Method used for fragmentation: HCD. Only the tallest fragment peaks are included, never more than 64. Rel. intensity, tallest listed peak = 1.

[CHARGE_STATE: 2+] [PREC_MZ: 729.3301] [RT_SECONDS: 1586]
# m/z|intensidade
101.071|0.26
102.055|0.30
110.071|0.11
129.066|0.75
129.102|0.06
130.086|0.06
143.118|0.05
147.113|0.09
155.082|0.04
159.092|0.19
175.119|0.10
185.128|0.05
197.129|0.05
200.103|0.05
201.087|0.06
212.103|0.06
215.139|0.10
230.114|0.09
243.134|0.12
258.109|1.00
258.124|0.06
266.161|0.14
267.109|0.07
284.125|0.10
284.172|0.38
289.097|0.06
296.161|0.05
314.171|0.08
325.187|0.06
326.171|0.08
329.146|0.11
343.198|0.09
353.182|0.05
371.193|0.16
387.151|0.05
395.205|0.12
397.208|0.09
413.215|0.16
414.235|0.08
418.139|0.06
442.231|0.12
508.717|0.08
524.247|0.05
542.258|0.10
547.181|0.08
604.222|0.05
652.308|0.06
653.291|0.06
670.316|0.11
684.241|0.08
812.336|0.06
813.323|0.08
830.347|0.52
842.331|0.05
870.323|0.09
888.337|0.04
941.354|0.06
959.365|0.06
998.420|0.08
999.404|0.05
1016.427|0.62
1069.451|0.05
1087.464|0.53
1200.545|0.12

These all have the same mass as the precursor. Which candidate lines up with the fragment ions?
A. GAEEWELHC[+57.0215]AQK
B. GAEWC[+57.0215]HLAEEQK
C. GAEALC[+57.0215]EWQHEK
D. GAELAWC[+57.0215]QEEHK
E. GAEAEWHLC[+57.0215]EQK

(D)

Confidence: 99%
Peak labels: [(101.071, "a2"), (102.055, "immonium E"), (110.071, "immonium H"), (129.066, "b2"), (129.102, "y1-H2O"), (130.086, "y1-NH3"), (147.113, "y1"), (159.092, "immonium W"), (185.128, "internal LA"), (201.087, "internal AE"), (215.139, "internal EL-CO"), (230.114, "a3"), (243.134, "internal EL"), (258.109, "b3"), (258.124, "internal AW"), (266.161, "y2-H2O"), (267.109, "internal EH"), (284.172, "y2"), (289.097, "internal C[+57.0215]Q"), (296.161, "internal AEL-H2O"), (314.171, "internal AEL"), (343.198, "a4"), (353.182, "b4-H2O"), (371.193, "b4"), (387.151, "internal QEE"), (395.205, "y3-H2O"), (413.215, "y3"), (414.235, "a5"), (418.139, "internal C[+57.0215]QE"), (442.231, "b5"), (508.717, "y7++"), (524.247, "y4-H2O"), (542.258, "y4"), (547.181, "internal C[+57.0215]QEE"), (604.222, "internal WC[+57.0215]QE"), (652.308, "y5-H2O"), (653.291, "y5-NH3"), (670.316, "y5"), (812.336, "y6-H2O"), (813.323, "y6-NH3"), (830.347, "y6"), (998.420, "y7-H2O"), (999.404, "y7-NH3"), (1016.427, "y7"), (1069.451, "y8-H2O"), (1087.464, "y8"), (1200.545, "y9")]